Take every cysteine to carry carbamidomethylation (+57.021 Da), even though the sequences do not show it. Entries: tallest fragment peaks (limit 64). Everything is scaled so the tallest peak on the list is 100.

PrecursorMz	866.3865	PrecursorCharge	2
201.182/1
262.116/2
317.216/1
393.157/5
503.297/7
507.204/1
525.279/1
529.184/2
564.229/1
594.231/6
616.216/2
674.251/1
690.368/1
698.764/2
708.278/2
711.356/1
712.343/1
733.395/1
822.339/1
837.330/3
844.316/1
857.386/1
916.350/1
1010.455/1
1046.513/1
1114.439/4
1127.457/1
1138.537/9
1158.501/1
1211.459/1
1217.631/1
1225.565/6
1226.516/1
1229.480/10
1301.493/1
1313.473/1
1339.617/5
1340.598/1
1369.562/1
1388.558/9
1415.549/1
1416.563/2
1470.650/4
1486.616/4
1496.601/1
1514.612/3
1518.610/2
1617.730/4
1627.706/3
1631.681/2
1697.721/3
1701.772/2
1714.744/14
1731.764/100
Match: NFMNSPMAQADWVAK + a sodium ion in place of a proton (+21.982 Da) (site open), probability 90%
Measured neutral mass: 1730.758 Da
Labelled peaks: b2 (262.12), y3 (317.22), b3 (393.16), y4 (503.30), b4 (507.20), b5 (594.23), b6-NH3 (674.25), y6 (711.36), b7 (822.34), p-H2O 2+ (857.39), y10 (1138.54), b11-H2O (1211.46), y11 (1225.57), b11 (1229.48), y12 (1339.62), b12 (1415.55), y13 (1470.65), a13 (1486.62), b13-H2O (1496.60), b13 (1514.61), y14 (1617.73), p (1731.76)

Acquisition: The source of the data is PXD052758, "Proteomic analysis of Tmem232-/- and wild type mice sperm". Sample: Mus musculus. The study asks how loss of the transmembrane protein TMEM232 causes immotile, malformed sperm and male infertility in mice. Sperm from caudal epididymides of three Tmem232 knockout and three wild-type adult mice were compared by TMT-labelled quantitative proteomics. Recorded for this sample: material: sperm from caudal epididymis; time: 8 weeks old; multiplexed genotypes: Tmem232 knockout and wild type. Protein cleavage by trypsin. The mass spectrometer used for acquisition was timsTOF Pro. Fragment m/z values are singly charged equivalents where a charge could be assigned, and as recorded otherwise.